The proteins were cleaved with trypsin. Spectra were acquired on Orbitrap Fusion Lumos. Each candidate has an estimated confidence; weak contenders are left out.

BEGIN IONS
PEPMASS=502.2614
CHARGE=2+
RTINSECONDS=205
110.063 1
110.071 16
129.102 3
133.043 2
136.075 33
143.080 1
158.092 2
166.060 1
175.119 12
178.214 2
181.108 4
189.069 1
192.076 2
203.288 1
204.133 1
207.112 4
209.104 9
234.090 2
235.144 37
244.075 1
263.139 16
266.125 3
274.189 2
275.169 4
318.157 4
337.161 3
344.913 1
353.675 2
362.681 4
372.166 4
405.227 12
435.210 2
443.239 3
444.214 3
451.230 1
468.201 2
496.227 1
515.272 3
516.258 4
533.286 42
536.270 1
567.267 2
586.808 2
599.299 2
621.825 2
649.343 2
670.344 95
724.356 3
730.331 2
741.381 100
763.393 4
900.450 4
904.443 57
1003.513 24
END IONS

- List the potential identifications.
  VYAHQMVR
How sure: 99%

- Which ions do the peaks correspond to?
  - imm H, 110.071
- imm Y, 136.075
- y1-NH3, 158.092
- y1, 175.119
- int AH-CO, 181.108
- int AH, 209.104
- a2, 235.144
- b2, 263.139
- int HQ, 266.125
- y2, 274.189
- int AHQ, 337.161
- y6-NH3++, 362.681
- int YAH, 372.166
- y3, 405.227
- y7-NH3++, 444.214
- int AHQM, 468.201
- y4-H2O, 515.272
- y4-NH3, 516.258
- y4, 533.286
- y5, 670.344
- y6-NH3, 724.356
- b6, 730.331
- y6, 741.381
- y7, 904.443
- prec, 1003.513